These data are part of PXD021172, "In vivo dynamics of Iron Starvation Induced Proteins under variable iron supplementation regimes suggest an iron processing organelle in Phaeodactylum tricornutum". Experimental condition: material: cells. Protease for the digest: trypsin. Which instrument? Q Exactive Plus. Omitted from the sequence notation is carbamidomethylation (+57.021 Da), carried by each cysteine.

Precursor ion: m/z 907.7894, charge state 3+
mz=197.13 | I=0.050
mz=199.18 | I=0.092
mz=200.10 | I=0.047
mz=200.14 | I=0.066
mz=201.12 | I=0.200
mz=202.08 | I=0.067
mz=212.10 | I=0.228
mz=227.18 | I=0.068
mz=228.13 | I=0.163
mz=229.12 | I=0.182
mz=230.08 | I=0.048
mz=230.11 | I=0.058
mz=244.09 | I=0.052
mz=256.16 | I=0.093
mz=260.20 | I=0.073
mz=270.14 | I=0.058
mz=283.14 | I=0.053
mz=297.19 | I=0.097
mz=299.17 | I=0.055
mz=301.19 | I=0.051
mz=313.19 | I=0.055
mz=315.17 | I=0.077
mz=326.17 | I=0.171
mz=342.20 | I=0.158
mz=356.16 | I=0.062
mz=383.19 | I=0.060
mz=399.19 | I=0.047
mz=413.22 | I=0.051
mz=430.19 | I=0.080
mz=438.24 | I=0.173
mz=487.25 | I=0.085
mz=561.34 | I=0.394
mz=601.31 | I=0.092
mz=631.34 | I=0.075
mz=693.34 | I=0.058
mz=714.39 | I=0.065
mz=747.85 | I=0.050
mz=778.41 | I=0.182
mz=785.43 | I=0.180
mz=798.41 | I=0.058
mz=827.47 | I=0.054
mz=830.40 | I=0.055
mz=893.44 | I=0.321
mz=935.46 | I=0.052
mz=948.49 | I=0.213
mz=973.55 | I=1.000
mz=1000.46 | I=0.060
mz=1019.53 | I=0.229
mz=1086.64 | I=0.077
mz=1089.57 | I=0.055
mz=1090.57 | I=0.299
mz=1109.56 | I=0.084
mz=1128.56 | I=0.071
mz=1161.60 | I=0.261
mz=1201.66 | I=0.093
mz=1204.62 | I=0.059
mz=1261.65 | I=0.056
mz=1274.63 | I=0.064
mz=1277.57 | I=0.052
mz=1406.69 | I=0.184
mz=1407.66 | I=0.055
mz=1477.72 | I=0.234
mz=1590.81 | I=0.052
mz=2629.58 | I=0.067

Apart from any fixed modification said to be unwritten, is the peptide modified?
No modifications to list.

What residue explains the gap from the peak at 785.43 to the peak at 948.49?
Delta = 163.06; match: tyrosine (Y) (residue mass 163.06).

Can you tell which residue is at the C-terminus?
That is lysine (K).

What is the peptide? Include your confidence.
ATSNICTAQALLANMAAAYAIYHGPK, probability 99%

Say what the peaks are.
y3+ 301.19; y4+ 438.24; y5+ 601.31; y6+ 714.39; y7+ 785.43; y8+ 948.49; y9+ 1019.53; y10+ 1090.57; y11+ 1161.60; y13+ 1406.69; y14+ 1477.72; y15+ 1590.81; b5+ 487.25; b4-H2O+ 356.16; internal LAN 299.17; internal QAL 313.19; internal SNI 315.17